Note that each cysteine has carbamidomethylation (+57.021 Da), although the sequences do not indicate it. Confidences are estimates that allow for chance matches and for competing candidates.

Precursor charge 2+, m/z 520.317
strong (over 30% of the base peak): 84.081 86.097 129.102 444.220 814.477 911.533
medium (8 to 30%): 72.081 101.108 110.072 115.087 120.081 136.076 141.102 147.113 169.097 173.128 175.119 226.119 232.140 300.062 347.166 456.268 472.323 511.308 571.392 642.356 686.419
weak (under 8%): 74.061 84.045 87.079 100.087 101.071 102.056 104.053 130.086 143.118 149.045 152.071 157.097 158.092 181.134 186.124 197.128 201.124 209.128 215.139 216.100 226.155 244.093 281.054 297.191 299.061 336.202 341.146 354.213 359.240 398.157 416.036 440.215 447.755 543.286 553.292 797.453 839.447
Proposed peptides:
1. KPQDVIAIR (near certain)
Mods: none | Chemical formula: C46H82N14O13 | Calculated monoisotopic mass: 1038.6186 Da | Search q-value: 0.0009 | Protein's organism: Pseudoramibacter alactolyticus | Order not fixed by the main ion series: A7-I8
Fragment ions: 175.119 -> y1; 359.240 -> y3; 472.323 -> y4; 571.392 -> y5; 686.419 -> y6; 814.477 -> y7; 911.533 -> y8; 456.268 -> y8++; 226.155 -> b2; 354.213 -> b3; 158.092 -> y1-NH3; 797.453 -> y7-NH3; 447.755 -> y8-NH3++; 209.128 -> b2-NH3; 336.202 -> b3-H2O; 226.119 -> b4-H2O++; 101.108 -> a1; 511.308 -> precursor-H2O++; 216.100 -> internal-QD-CO; 244.093 -> internal-QD; 341.146 -> internal-PQD; 440.215 -> internal-PQDV; 72.081 -> imm(V); 84.045 -> imm(Q-NH3); 84.081 -> imm(K-NH3); 86.097 -> imm(L/I); 101.071 -> imm(Q)

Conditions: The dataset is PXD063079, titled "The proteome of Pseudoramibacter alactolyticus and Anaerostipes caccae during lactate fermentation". Species listed for the study: Anaerostipes caccae and Pseudoramibacter alactolyticus. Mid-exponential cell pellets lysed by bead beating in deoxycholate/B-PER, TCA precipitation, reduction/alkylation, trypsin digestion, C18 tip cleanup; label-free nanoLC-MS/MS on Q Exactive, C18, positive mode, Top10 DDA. The digesting enzyme was trypsin. Fragment spectra were generated by HCD and measured on Q Exactive.